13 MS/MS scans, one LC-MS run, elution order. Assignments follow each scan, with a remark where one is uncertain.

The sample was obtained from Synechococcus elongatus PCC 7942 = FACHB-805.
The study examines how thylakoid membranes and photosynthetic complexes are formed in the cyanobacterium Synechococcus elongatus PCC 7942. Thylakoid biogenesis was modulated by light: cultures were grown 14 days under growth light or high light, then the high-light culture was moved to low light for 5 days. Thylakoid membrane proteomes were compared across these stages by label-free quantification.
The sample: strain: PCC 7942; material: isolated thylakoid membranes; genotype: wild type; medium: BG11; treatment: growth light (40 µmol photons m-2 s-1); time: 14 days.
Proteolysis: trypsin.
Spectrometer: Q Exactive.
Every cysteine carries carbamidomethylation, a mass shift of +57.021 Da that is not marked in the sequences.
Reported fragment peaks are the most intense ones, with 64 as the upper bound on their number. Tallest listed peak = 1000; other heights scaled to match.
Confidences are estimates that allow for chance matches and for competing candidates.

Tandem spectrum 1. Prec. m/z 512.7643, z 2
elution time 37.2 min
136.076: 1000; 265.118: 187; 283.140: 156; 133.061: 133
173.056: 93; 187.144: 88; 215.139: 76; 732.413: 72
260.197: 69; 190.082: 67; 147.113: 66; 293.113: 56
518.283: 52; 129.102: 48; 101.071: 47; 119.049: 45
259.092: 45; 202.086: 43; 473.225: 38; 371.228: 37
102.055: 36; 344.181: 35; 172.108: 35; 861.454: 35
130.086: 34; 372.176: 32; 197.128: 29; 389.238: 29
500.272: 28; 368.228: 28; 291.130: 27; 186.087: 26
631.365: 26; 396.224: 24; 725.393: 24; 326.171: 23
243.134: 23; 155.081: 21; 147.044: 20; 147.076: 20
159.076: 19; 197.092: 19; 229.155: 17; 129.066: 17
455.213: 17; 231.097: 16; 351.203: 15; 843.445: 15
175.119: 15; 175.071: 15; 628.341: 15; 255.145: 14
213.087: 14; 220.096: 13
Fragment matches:
- 147.113: y1
- 260.197: y2
- 389.238: y3
- 518.283: y4
- 631.365: y5
- 732.413: y6
- 861.454: y7
- 293.113: b2
- 129.102: y1-H2O
- 130.086: y1-NH3
- 371.228: y3-H2O
- 500.272: y4-H2O
- 843.445: y7-H2O
- 265.118: a2
- 187.144: int. TI-CO
- 197.128: int. TI-H2O
- 213.087: int. ET-H2O
- 215.139: int. TI
- 231.097: int. ET
- 243.134: int. IE
- 259.092: int. EE
- 326.171: int. ETI-H2O
- 344.181: int. ETI
- 372.176: int. IEE
- 473.225: int. ETIE
- 102.055: imm. E
- 136.076: imm. Y
First choice: YETIEELK
How sure: high
Alternative assignments: none in contention
Monoisotopic mass: 1023.5124 Da; Precursor mass error: +1.6 ppm; Observed mass: 1023.514 Da

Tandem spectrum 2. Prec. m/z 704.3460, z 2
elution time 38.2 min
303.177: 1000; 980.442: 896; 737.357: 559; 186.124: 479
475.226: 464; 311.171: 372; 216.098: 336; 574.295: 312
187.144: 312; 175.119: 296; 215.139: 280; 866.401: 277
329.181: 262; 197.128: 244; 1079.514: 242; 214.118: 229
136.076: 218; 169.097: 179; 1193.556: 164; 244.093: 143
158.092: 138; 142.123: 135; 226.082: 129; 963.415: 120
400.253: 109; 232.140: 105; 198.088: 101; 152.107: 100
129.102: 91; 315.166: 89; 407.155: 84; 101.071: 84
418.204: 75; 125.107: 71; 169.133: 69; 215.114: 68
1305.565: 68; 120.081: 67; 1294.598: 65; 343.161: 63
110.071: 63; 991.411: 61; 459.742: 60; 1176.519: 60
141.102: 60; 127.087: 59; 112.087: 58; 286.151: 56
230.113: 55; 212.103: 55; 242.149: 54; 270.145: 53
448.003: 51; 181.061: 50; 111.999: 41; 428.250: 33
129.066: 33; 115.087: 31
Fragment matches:
- 175.119: y1
- 232.140: y2
- 303.177: y3
- 418.204: y4
- 475.226: y5
- 574.295: y6
- 737.357: y7
- 866.401: y8
- 980.442: y9
- 1079.514: y10
- 1193.556: y11
- 1294.598: y12
- 215.139: b2
- 329.181: b3
- 428.250: b4
- 158.092: y1-NH3
- 215.114: y2-NH3
- 286.151: y3-NH3
- 963.415: y9-NH3
- 1176.519: y11-NH3
- 197.128: b2-H2O
- 311.171: b3-H2O
- 187.144: a2
- 400.253: a4
- 101.071: int. AG-CO
- 129.066: int. AG
- 186.124: int. NV-CO
- 198.088: int. TN-H2O
- 214.118: int. NV
- 216.098: int. TN
- 226.082: int. NE-H2O
- 244.093: int. NE
- 315.166: int. TNV
- 343.161: int. VNE
- 407.155: int. NEY
- 112.087: imm. R-NH3
- 136.076: imm. Y
First choice: LTNVNEYVGDAGR
How sure: high
Alternative assignments: none in contention
Monoisotopic mass: 1406.6790 Da; Precursor mass error: -1.1 ppm; Observed mass: 1406.677 Da

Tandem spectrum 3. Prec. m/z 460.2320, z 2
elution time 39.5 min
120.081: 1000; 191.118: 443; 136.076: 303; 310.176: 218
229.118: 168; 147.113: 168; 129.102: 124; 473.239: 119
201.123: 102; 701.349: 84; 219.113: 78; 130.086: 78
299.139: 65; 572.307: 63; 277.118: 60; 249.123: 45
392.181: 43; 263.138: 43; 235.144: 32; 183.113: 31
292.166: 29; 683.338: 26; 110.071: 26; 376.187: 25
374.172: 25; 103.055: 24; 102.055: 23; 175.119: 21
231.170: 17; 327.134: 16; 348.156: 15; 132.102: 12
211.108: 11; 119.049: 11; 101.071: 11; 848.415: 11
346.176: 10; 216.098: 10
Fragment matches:
- 147.113: y1
- 310.176: y2
- 473.239: y3
- 572.307: y4
- 701.349: y5
- 848.415: y6
- 219.113: b2
- 348.156: b3
- 129.102: y1-H2O
- 130.086: y1-NH3
- 292.166: y2-H2O
- 683.338: y5-H2O
- 191.118: a2
- 201.123: int. EV-CO
- 211.108: int. EV-H2O
- 229.118: int. EV
- 235.144: int. VY-CO
- 249.123: int. FE-CO
- 263.138: int. VY
- 277.118: int. FE
- 299.139: int. YY-CO
- 327.134: int. YY
- 374.172: int. EVY-H2O
- 376.187: int. FEV
- 392.181: int. EVY
- 102.055: imm. E
- 120.081: imm. F
- 136.076: imm. Y
First choice: AFEVYYK
How sure: high
Alternative assignments: none in contention
Monoisotopic mass: 918.4487 Da; Precursor mass error: +0.8 ppm; Observed mass: 918.449 Da

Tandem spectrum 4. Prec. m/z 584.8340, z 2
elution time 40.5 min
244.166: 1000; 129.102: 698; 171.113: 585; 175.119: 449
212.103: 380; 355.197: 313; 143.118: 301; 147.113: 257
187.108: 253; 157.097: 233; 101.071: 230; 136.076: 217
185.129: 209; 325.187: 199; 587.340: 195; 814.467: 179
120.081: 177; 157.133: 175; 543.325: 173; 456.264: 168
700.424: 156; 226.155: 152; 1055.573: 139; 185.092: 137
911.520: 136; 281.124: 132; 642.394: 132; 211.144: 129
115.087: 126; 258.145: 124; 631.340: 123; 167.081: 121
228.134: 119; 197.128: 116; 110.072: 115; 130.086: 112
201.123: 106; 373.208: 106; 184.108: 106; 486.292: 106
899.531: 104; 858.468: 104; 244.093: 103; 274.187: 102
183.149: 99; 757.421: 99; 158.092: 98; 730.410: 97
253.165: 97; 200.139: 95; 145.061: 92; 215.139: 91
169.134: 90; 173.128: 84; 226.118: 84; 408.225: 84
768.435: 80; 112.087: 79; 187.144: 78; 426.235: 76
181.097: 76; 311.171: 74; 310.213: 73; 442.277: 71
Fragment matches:
- 147.113: y1
- 244.166: y2
- 373.208: y3
- 486.292: y4
- 587.340: y5
- 700.424: y6
- 814.467: y7
- 911.520: y8
- 456.264: y8²⁺
- 1055.573: y10
- 171.113: b2
- 258.145: b3
- 355.197: b4
- 129.102: y1-H2O
- 130.086: y1-NH3
- 226.155: y2-H2O
- 143.118: a2
- 325.187: int. PNL
- 426.235: int. PNLT
First choice: LGSPNLTIEPK
How sure: high
Alternative assignments: none in contention
Monoisotopic mass: 1167.6499 Da; Precursor mass error: +3.0 ppm; From protein: ABC transport system substrate-binding protein (Synpcc7942_0351, Q31RD6); Location: 104-114; Observed mass: 1167.653 Da

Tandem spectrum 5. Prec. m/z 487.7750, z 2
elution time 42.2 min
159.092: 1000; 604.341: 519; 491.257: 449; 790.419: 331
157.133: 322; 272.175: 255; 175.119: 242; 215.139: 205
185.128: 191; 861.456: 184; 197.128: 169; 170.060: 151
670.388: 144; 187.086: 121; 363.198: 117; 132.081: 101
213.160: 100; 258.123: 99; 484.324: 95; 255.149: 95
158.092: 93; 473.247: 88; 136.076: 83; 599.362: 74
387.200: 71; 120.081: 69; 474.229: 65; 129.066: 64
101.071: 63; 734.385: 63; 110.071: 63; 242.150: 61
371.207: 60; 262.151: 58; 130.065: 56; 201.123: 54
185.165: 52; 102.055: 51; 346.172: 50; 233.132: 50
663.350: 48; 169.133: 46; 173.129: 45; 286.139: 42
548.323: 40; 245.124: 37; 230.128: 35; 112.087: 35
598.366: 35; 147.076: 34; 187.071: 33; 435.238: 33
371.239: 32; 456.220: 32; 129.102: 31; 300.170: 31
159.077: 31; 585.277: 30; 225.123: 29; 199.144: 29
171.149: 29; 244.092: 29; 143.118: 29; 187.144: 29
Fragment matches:
- 175.119: y1
- 262.151: y2
- 363.198: y3
- 491.257: y4
- 604.341: y5
- 790.419: y6
- 861.456: y7
- 185.128: b2
- 371.207: b3
- 158.092: y1-NH3
- 245.124: y2-NH3
- 346.172: y3-NH3
- 473.247: y4-H2O
- 474.229: y4-NH3
- 387.200: y6-NH3²⁺
- 157.133: a2
- 230.128: int. AW-CO
- 242.150: int. IQ
- 258.123: int. AW
- 272.175: int. WI-CO
- 300.170: int. WI
- 101.071: imm. Q
- 112.087: imm. R-NH3
- 159.092: imm. W
First choice: LAWIQTSR
How sure: high
Alternative assignments: none in contention
Monoisotopic mass: 973.5345 Da; Precursor mass error: +1.0 ppm; Observed mass: 973.535 Da

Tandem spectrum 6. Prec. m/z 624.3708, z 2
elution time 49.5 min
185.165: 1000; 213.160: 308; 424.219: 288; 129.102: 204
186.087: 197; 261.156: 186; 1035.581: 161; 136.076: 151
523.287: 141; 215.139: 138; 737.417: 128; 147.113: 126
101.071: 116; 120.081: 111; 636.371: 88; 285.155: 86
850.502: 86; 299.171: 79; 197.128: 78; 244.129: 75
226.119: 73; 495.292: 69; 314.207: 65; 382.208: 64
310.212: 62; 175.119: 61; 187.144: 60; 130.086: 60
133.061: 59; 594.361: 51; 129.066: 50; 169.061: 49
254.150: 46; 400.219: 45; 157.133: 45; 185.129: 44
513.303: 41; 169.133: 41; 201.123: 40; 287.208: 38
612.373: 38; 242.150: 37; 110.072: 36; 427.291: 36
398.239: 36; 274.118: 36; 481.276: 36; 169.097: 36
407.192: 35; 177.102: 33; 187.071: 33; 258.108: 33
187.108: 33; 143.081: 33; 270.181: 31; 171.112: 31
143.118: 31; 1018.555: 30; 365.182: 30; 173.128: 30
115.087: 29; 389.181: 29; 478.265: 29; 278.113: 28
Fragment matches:
- 147.113: y1
- 261.156: y2
- 424.219: y3
- 523.287: y4
- 636.371: y5
- 737.417: y6
- 850.502: y7
- 1035.581: y9
- 213.160: b2
- 270.181: b3
- 398.239: b4
- 612.373: b6
- 129.102: y1-H2O
- 130.086: y1-NH3
- 244.129: y2-NH3
- 407.192: y3-NH3
- 481.276: y8-NH3²⁺
- 1018.555: y9-NH3
- 594.361: b6-H2O
- 185.165: a2
- 186.087: int. GQ
- 187.144: int. LT-CO
- 197.128: int. LT-H2O
- 215.139: int. LT
- 242.150: int. QL
- 278.113: int. YN
- 285.155: int. VGQ
- 299.171: int. GQL
- 314.207: int. TLV
- 400.219: int. GQLT
- 427.291: int. LTLV
- 101.071: imm. Q
- 136.076: imm. Y
First choice: LVGQLTLVYNK
How sure: high
Alternative assignments: none in contention
Monoisotopic mass: 1246.7285 Da; Precursor mass error: -1.2 ppm; Observed mass: 1246.727 Da

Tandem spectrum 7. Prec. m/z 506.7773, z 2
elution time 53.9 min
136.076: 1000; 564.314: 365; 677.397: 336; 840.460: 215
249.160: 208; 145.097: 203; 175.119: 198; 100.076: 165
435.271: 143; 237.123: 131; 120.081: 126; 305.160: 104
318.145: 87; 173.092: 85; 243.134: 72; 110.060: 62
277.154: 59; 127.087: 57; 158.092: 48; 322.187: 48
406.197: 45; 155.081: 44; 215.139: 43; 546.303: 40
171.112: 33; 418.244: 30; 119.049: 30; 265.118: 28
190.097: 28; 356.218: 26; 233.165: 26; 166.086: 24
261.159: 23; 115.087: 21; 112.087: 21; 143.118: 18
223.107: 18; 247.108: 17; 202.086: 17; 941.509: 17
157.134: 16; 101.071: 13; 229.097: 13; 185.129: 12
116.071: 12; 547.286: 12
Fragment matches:
- 175.119: y1
- 322.187: y2
- 435.271: y3
- 564.314: y4
- 677.397: y5
- 840.460: y6
- 941.509: y7
- 173.092: b2
- 158.092: y1-NH3
- 305.160: y2-NH3
- 418.244: y3-NH3
- 546.303: y4-H2O
- 547.286: y4-NH3
- 155.081: b2-H2O
- 318.145: b3-H2O
- 145.097: a2
- 215.139: int. IE-CO
- 233.165: int. LF-CO
- 237.123: int. TY-CO
- 243.134: int. IE
- 247.108: int. TY-H2O
- 249.160: int. YI-CO
- 261.159: int. LF
- 265.118: int. TY
- 277.154: int. YI
- 356.218: int. IEL
- 406.197: int. YIE
- 112.087: imm. R-NH3
- 120.081: imm. F
- 136.076: imm. Y
First choice: ATYIELFR
How sure: high
Alternative assignments: none in contention
Monoisotopic mass: 1011.5389 Da; Precursor mass error: +1.1 ppm; From protein: ATP-binding region, ATPase-like (SEM0037, Q79N42); Location: 434-441; Observed mass: 1011.540 Da

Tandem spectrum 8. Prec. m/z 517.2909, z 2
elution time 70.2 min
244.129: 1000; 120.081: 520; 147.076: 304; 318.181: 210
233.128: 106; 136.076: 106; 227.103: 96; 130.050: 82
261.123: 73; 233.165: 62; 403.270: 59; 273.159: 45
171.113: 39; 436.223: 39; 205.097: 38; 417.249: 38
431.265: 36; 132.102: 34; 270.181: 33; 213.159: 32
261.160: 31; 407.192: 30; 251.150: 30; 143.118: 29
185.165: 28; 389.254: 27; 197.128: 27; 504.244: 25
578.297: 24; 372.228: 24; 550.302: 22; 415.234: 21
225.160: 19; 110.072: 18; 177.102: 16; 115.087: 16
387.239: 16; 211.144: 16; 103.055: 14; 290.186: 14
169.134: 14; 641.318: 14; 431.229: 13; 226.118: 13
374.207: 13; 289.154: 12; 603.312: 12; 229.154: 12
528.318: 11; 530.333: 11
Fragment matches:
- 147.076: y1
- 244.129: y2
- 407.192: y3
- 504.244: y4
- 603.312: y5
- 171.113: b2
- 318.181: b3
- 431.265: b4
- 530.333: b5
- 130.050: y1-NH3
- 226.118: y2-H2O
- 227.103: y2-NH3
- 143.118: a2
- 290.186: a3
- 403.270: a4
- 169.134: int. VP-CO
- 177.102: int. GF-CO
- 185.165: int. IV-CO
- 197.128: int. VP
- 205.097: int. GF
- 213.159: int. IV
- 233.128: int. PY-CO
- 233.165: int. FI-CO
- 261.123: int. PY
- 261.160: int. FI
- 417.249: int. GFIV
- 120.081: imm. F
- 136.076: imm. Y
First choice: LGFIVPYPQ
How sure: high
Alternative assignments: none in contention
Monoisotopic mass: 1032.5644 Da; Precursor mass error: +2.7 ppm; From protein: Uncharacterized protein (Synpcc7942_0233, Q31RQ4); Location: 32-40; Observed mass: 1032.567 Da

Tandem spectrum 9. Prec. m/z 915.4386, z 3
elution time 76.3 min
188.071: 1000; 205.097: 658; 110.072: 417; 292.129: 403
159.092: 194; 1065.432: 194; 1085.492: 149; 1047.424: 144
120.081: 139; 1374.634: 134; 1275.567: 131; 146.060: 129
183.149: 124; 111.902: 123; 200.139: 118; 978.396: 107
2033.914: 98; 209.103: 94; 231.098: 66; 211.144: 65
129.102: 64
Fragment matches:
- 205.097: y1
- 292.129: y2
- 200.139: b2
- 978.396: b10
- 1065.432: b11
- 1275.567: b13
- 1374.634: b14
- 1085.492: b21²⁺
- 1047.424: b11-H2O
- 183.149: int. PI-CO
- 209.103: int. AH
- 211.144: int. PI
- 231.098: int. TE
- 110.072: imm. H
- 159.092: imm. W
First choice: KADGTSSTDDSPIVTEEDIAHIVASW
How sure: fairly high
Alternative assignments: none in contention
Monoisotopic mass: 2743.2824 Da; Precursor mass error: +4.2 ppm; Observed mass: 2743.294 Da

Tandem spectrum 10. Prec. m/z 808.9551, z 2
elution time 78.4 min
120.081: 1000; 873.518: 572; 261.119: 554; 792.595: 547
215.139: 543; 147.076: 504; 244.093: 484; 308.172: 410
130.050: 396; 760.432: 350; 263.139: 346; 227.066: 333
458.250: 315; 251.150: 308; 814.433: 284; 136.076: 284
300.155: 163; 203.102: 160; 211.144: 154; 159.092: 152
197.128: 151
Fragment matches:
- 147.076: y1
- 261.119: y2
- 251.150: b2
- 308.172: b3
- 760.432: b7
- 873.518: b8
- 130.050: y1-NH3
- 244.093: y2-NH3
- 211.144: int. LP
- 300.155: int. IAD
First choice: IHGLPLEIIADAINQ
How sure: fairly high
Alternative assignments: none in contention
Monoisotopic mass: 1615.8934 Da; Precursor mass error: +1.4 ppm; Observed mass: 1615.896 Da

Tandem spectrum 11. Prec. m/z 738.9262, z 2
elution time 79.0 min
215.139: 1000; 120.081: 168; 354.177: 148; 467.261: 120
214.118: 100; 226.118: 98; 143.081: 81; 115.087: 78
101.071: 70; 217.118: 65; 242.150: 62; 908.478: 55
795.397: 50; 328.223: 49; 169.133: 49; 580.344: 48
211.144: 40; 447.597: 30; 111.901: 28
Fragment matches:
- 215.139: y2
- 328.223: y3
- 143.081: b2
- 214.118: b3
- 795.397: b8
- 908.478: b9
- 115.087: a2
- 211.144: int. LP
- 226.118: int. PQ
- 242.150: int. QL
- 354.177: int. PQQ
- 467.261: int. PQQL
- 580.344: int. PQQLI
- 101.071: imm. Q
First choice: AAALDPQQLIQLPV
How sure: fairly high
Alternative assignments: none in contention
Monoisotopic mass: 1475.8348 Da; Precursor mass error: +2.1 ppm; From protein: EcsC family protein (Synpcc7942_1676, Q31ML3); Location: 2-15; Observed mass: 1475.838 Da

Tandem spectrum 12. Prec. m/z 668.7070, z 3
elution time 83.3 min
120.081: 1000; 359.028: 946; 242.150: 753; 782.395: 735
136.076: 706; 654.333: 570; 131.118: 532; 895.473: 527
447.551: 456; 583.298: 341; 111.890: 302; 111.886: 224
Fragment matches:
- 583.298: y4
- 654.333: y5
- 782.395: y6
- 895.473: y7
- 242.150: b2
- 120.081: imm. F
First choice: LQGAALQVNTLLQAFFNR
How sure: fairly high
Alternative assignments: none in contention
Monoisotopic mass: 2003.0952 Da; Precursor mass error: +2.0 ppm; Observed mass: 2003.099 Da

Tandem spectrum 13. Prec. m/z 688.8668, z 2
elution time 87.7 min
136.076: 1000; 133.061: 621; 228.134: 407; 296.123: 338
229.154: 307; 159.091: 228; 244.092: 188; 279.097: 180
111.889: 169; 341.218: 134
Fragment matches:
- 133.061: y1
- 296.123: y2
- 228.134: b3
- 341.218: b4
- 279.097: y2-NH3
- 244.092: int. AGD
- 136.076: imm. Y
- 159.091: imm. W
First choice: GGLLWVLAGDVYN
How sure: medium
Alternative assignments: none in contention
Observed mass: 1375.719 Da